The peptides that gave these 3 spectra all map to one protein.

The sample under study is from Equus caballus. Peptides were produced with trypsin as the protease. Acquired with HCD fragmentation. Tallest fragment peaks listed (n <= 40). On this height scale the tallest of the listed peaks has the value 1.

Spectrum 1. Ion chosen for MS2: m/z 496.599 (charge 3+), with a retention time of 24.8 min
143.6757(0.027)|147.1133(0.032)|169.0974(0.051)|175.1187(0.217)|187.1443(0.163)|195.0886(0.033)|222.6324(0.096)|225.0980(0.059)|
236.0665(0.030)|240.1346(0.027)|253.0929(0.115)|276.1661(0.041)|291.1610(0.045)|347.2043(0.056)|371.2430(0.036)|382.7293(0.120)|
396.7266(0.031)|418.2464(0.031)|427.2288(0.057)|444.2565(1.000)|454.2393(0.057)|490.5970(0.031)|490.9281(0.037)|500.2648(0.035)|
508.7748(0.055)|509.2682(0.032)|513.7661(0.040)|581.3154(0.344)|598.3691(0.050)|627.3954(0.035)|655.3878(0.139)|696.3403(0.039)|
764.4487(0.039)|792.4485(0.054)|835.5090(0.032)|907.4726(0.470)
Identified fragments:
- y_1, 175.1187
- y_2, 276.1661
- y_3, 347.2043
- y_4, 444.2565
- y_4^2+, 222.6324
- y_5, 581.3154
- y_5^2+, 291.1610
- y_6, 696.3403
- b_3, 371.2430
- b_5, 598.3691
- b_6, 655.3878
- b_7, 792.4485
- b_7^2+, 396.7266
- b_8, 907.4726
- b_8^2+, 454.2393
- y_4-NH3, 427.2288
- b_9-H2O^2+, 513.7661
- a_2, 187.1443
- a_6, 627.3954
- a_7, 764.4487
- precursor-H2O^3+, 490.5970
- precursor-NH3^3+, 490.9281
- internal PA, 169.0974
- internal GH, 195.0886
- internal HD-CO, 225.0980
- internal HD, 253.0929
Candidate peptides:
1) TLRVQGHDHPATR (confidence 99%)

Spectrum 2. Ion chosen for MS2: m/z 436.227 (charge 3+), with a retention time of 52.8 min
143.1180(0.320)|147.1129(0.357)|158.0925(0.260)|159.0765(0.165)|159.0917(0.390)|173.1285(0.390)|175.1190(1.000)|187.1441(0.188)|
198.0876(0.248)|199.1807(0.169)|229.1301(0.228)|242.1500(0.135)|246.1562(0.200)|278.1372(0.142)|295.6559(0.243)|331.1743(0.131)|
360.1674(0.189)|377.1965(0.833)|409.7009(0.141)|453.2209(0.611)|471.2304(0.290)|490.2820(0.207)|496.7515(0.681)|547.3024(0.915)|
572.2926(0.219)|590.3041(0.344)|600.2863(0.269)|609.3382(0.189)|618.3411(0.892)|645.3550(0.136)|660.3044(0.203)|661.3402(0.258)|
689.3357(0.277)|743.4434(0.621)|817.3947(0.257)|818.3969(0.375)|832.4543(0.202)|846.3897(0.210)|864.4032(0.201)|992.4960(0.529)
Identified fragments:
- y_1, 175.1190
- y_2, 246.1562
- y_3, 377.1965
- y_4, 490.2820
- y_5, 547.3024
- y_6, 618.3411
- b_4, 471.2304
- b_6, 689.3357
- b_8, 817.3947
- y_1-NH3, 158.0925
- y_2-NH3, 229.1301
- y_3-NH3, 360.1674
- b_4-H2O, 453.2209
- b_5-H2O, 600.2863
- a_6, 661.3402
- internal AGI, 242.1500
Candidate peptides:
1) EARNFAAGIMAR (confidence 99%)

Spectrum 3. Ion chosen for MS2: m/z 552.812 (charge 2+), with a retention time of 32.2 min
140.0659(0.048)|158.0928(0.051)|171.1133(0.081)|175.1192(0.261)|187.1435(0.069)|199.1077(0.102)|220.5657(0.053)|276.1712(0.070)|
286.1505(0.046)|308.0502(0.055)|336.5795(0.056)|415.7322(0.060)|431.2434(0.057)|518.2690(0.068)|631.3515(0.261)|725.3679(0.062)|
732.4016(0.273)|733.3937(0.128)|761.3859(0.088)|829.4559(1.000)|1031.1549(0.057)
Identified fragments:
- y_1, 175.1192
- y_4, 518.2690
- y_5, 631.3515
- y_6, 732.4016
- y_7, 829.4559
- b_2, 276.1712
- y_1-NH3, 158.0928
- y_2-NH3, 286.1505
- internal PT-CO, 171.1133
- internal PT, 199.1077
Candidate peptides:
1) FKPTLSQQR (confidence 99%)

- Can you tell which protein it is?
  Inter-alpha-trypsin inhibitor heavy chain 4 (ITIH4, A0A3Q2H3F6).

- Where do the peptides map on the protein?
  FKPTLSQQR (291-299), EARNFAAGIMAR (412-423), TLRVQGHDHPATR (950-962).

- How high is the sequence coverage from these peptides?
  34 out of 984 residues (3%).